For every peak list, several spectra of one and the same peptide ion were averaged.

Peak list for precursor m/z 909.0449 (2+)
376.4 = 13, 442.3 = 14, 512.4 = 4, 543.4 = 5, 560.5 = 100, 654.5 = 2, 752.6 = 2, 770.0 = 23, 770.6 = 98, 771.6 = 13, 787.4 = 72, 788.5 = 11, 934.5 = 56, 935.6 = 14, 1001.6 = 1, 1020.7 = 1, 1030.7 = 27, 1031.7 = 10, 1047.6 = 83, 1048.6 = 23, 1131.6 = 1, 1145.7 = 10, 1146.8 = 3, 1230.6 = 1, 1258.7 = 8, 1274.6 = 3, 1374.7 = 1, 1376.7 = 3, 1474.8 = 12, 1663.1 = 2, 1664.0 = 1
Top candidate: [TMT6plex]-IVTEDFLPLPSK[TMT6plex] - near certain, 99%
Modified residues: a TMT 6/10/11-plex tag on the N-terminus and a TMT 6/10/11-plex tag on K12
Formula: C80[13C]8H143N15[15N]2O23
Monoisotopic mass: 1816.0752 Da
Cleavages seen: 9 of 11
Order not fixed by the main ion series: P8-L9, P10-S11
Interpreted peaks: y1 at 376.4, b2 at 442.3, b3 at 543.4, y3 at 560.5, b4-H2O at 654.5, y5-H2O at 752.6, y5 at 770.6, y5 13C at 771.6, b5 at 787.4, b5 13C at 788.5, b6 at 934.5, b6 13C at 935.6, y7 at 1030.7, y7 13C at 1031.7, b7 at 1047.6, b7 13C at 1048.6, y8 at 1145.7, y8 13C at 1146.8, y9 at 1274.6, y11 at 1474.8

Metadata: The sample under study is from Zea mays. The technique used to fragment the peptides was CID. Low-resolution MS/MS; allow 0.5 m/z on fragment masses.